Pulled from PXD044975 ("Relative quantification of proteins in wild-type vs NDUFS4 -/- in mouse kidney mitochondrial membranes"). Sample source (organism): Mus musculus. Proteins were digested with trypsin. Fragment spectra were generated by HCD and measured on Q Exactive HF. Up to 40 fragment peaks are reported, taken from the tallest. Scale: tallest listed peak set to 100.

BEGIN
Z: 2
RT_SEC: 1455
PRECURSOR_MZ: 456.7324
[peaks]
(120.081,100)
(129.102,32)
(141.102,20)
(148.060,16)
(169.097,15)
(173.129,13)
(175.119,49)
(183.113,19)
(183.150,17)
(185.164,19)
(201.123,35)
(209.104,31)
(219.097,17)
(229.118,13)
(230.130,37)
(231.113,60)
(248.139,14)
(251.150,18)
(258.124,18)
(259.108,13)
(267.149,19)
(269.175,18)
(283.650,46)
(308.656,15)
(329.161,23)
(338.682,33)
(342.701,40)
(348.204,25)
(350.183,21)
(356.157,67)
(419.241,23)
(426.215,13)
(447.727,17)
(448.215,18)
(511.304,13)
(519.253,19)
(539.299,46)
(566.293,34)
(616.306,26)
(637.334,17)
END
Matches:
1. QFAPIHAE (0.98)
Modifications: none | Monoisotopic mass: 911.4501 Da | Precursor error: +0.1 ppm | Intensity explained: 57% | Protein's organism: Mus musculus | Cleavage: one end was not made by the enzyme | Order not fixed by the main ion series: Q1-F2, P4-I5
Assigned peaks: [(120.08, "imm(F)"), (141.10, "int. AP-CO"), (148.06, "y1"), (169.10, "int. AP"), (209.10, "int. HA"), (219.10, "y2"), (248.14, "a2"), (251.15, "int. IH"), (258.12, "b2-H2O"), (259.11, "b2-NH3"), (283.65, "y5 2+"), (329.16, "b3-H2O"), (338.68, "b6-H2O 2+"), (348.20, "int. PIH"), (356.16, "y3"), (419.24, "int. APIH"), (426.22, "b4-H2O"), (447.73, "parent-H2O 2+"), (448.22, "parent-NH3 2+"), (539.30, "b5-H2O"), (566.29, "y5"), (637.33, "y6")]